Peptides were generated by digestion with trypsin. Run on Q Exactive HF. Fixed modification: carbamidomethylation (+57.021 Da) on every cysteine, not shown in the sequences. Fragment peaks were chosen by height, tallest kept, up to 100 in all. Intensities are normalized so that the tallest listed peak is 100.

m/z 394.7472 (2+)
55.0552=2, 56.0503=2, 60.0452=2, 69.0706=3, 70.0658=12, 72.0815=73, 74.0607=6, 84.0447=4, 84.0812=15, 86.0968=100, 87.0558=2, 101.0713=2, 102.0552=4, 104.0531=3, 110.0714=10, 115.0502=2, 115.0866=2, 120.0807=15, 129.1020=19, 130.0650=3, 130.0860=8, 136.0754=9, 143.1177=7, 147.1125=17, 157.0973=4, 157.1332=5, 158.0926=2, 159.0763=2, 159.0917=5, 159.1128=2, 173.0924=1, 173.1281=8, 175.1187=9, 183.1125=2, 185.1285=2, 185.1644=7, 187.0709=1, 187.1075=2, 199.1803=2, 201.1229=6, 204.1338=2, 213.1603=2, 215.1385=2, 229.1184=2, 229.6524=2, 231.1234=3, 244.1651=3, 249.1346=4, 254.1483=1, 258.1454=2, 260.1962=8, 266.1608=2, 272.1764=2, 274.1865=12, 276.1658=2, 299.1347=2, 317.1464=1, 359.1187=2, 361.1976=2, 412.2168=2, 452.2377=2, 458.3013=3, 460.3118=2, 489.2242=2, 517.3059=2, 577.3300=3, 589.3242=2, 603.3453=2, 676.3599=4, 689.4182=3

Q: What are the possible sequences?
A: VGTASIIK (confident)

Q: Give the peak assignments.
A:
m/z 147.1125: y1 +K
m/z 260.1962: y2 +I
m/z 460.3118: y4 +SI
m/z 689.4182: y7 +GTA
m/z 157.0973: b2 +VG
m/z 258.1454: b3 +T
m/z 130.0860: y1-NH3
m/z 129.1020: a2
m/z 159.0763: internal GT
m/z 173.0924: internal TA
m/z 173.1281: internal SI-CO
m/z 183.1125: internal SI-H2O
m/z 201.1229: internal SI
m/z 317.1464: internal GTAS
m/z 60.0452: immonium S
m/z 72.0815: immonium V
m/z 74.0607: immonium T
m/z 84.0812: immonium K-NH3
m/z 86.0968: immonium L/I

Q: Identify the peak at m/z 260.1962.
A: Peak m/z 260.1962 -> y2: the last 2 residues (IK), charge 1+.

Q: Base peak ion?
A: Peak m/z 86.0968 -> immonium L/I: the immonium ion of leucine or isoleucine.

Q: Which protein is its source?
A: Pyruvate kinase (GLYMA_20G024800, A0A0R4J631), residues 490 to 497 (other genes whose proteins hold it: 1).

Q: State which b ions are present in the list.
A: b2 and b3.